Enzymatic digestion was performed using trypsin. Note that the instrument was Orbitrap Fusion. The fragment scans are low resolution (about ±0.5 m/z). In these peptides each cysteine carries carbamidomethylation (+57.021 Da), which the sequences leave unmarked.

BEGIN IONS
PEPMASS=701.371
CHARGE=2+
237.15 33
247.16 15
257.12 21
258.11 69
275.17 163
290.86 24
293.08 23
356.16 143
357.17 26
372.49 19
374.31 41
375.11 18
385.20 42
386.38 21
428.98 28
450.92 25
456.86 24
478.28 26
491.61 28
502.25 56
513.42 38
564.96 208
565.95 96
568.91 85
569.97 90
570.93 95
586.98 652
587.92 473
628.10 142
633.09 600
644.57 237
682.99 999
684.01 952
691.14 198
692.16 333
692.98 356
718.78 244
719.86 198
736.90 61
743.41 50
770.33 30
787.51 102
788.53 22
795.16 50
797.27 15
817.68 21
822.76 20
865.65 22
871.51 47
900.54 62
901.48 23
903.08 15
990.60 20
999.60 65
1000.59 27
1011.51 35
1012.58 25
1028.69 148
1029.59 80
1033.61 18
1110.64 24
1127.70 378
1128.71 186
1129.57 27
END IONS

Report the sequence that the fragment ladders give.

With m/z 701.371 and charge 2+, the precursor has a neutral mass of 1400.727 Da.

y-ion ladder, read starting at the C-terminus, from H2O plus a proton (19.018):
y? 787.51: +768.49 = an unresolved gap
y? 900.54: +113.03 = L/I
y? 1028.69: +128.15 = K/Q
y? 1127.70: +99.01 = V
Remainder from the last y ion to MH+: 274.03 = a gap (could be C(+57.02) + N, or H + H, in either order)

The b ions, taken from the N-terminus, build up from a proton (1.007):
b? 374.31: +373.30 = an unresolved gap
b? 502.25: +127.94 = K/Q
b? 743.41: +241.16 = a gap (could be K/Q + L/I, in either order)
b? 871.51: +128.10 = K/Q
b? 999.60: +128.09 = K/Q
From: last b ion; to: whole peptide (MH+ - H2O); difference: 384.12 = an unresolved gap

Joining the ladders at b 743.41 and y 787.51: 128.18 = K/Q

These singly charged ions give only part of the sequence: <274.03>V(K/Q)L(K/Q)(K/Q)(K/Q)<384.12>. Any L could be I.

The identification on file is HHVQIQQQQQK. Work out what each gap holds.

The gap of 274.03 is HH, calculated 274.118.
The gap of 384.12 is QQK, calculated 384.212.
The whole peptide comes to 1400.727 Da, against 1400.727 measured.

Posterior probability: 99%
Identified fragments: [(247.16, "a2"), (275.17, "b2 or y2"), (356.16, "b3-H2O"), (357.17, "b3-H2O isotope"), (374.31, "b3"), (450.92, "y7²⁺"), (502.25, "b4"), (513.42, "y4-H2O"), (633.09, "y10²⁺"), (692.16, "parent-H2O²⁺"), (743.41, "b6"), (787.51, "y6"), (788.53, "y6 isotope"), (871.51, "b7"), (900.54, "y7"), (901.48, "y7 isotope"), (999.60, "b8"), (1000.59, "b8 isotope"), (1011.51, "y8-NH3"), (1012.58, "y8-NH3 isotope"), (1028.69, "y8"), (1029.59, "y8 isotope"), (1127.70, "y9"), (1128.71, "y9 isotope")]